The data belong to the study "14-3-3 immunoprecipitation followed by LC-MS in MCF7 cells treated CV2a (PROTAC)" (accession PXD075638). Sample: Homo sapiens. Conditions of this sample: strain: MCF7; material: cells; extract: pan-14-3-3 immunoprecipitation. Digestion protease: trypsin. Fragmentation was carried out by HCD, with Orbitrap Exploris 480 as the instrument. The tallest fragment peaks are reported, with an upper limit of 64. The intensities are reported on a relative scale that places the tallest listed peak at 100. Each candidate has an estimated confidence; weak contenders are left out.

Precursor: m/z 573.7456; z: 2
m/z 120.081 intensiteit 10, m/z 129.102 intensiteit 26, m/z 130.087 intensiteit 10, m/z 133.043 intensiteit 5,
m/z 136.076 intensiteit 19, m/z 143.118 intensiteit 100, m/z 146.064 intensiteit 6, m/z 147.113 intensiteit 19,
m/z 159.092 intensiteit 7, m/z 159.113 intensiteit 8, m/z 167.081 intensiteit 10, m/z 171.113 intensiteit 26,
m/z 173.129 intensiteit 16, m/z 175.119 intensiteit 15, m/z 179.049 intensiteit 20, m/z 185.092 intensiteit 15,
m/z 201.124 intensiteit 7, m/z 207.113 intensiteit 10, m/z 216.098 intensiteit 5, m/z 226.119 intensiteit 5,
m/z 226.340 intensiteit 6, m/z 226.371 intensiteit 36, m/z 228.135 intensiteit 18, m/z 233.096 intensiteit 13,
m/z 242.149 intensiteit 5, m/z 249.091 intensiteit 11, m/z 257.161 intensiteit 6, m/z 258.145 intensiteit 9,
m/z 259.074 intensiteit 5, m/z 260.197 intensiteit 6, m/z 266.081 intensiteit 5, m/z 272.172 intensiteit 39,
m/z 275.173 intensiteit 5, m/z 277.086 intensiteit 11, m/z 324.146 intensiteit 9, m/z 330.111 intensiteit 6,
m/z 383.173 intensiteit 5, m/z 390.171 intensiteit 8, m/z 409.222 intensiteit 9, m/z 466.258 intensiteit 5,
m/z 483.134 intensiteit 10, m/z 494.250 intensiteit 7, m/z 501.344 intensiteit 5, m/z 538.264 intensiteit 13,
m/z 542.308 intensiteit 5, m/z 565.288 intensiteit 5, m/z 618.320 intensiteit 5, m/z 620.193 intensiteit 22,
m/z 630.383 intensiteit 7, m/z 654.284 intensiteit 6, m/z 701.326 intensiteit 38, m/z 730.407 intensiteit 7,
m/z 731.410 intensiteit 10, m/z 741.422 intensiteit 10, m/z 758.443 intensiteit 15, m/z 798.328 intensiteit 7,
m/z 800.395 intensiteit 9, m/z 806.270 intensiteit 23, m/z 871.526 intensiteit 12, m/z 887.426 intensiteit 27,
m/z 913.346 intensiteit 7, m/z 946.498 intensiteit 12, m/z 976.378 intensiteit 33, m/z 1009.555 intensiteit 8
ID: AVGIWHC[Carbamidomethyl]GSC[Carbamidomethyl] [confident]
Modifications: carbamidomethylation on C7 and carbamidomethylation on C10; Elemental formula: C48H71N15O14S2; Intensity explained: 32%; Source protein: Large ribosomal subunit protein eL43 (RPL37A, P61513); Order not fixed by the main ion series: A1-V2, C7-G8
Interpreted peaks:
m/z 120.081 intensiteit 10 ?, m/z 129.102 intensiteit 26 ?, m/z 130.087 intensiteit 10 ?, m/z 133.043 intensiteit 5 immonium C(cam),
m/z 136.076 intensiteit 19 ?, m/z 143.118 intensiteit 100 a2, m/z 146.064 intensiteit 6 ?, m/z 147.113 intensiteit 19 ?,
m/z 159.092 intensiteit 7 immonium W, m/z 159.113 intensiteit 8 ?, m/z 167.081 intensiteit 10 ?, m/z 171.113 intensiteit 26 b2,
m/z 173.129 intensiteit 16 ?, m/z 175.119 intensiteit 15 ?, m/z 179.049 intensiteit 20 y1, m/z 185.092 intensiteit 15 ?,
m/z 201.124 intensiteit 7 ?, m/z 207.113 intensiteit 10 ?, m/z 216.098 intensiteit 5 ?, m/z 226.119 intensiteit 5 ?,
m/z 226.340 intensiteit 6 ?, m/z 226.371 intensiteit 36 ?, m/z 228.135 intensiteit 18 b3, m/z 233.096 intensiteit 13 ?,
m/z 242.149 intensiteit 5 ?, m/z 249.091 intensiteit 11 ?, m/z 257.161 intensiteit 6 ?, m/z 258.145 intensiteit 9 ?,
m/z 259.074 intensiteit 5 ?, m/z 260.197 intensiteit 6 ?, m/z 266.081 intensiteit 5 y2, m/z 272.172 intensiteit 39 ?,
m/z 275.173 intensiteit 5 ?, m/z 277.086 intensiteit 11 ?, m/z 324.146 intensiteit 9 ?, m/z 330.111 intensiteit 6 ?,
m/z 383.173 intensiteit 5 ?, m/z 390.171 intensiteit 8 ?, m/z 409.222 intensiteit 9 ?, m/z 466.258 intensiteit 5 ?,
m/z 483.134 intensiteit 10 y4, m/z 494.250 intensiteit 7 int. GIWH, m/z 501.344 intensiteit 5 ?, m/z 538.264 intensiteit 13 ?,
m/z 542.308 intensiteit 5 ?, m/z 565.288 intensiteit 5 ?, m/z 618.320 intensiteit 5 ?, m/z 620.193 intensiteit 22 y5,
m/z 630.383 intensiteit 7 ?, m/z 654.284 intensiteit 6 ?, m/z 701.326 intensiteit 38 ?, m/z 730.407 intensiteit 7 ?,
m/z 731.410 intensiteit 10 ?, m/z 741.422 intensiteit 10 ?, m/z 758.443 intensiteit 15 ?, m/z 798.328 intensiteit 7 ?,
m/z 800.395 intensiteit 9 ?, m/z 806.270 intensiteit 23 y6, m/z 871.526 intensiteit 12 ?, m/z 887.426 intensiteit 27 ?,
m/z 913.346 intensiteit 7 ?, m/z 946.498 intensiteit 12 ?, m/z 976.378 intensiteit 33 y8, m/z 1009.555 intensiteit 8 ?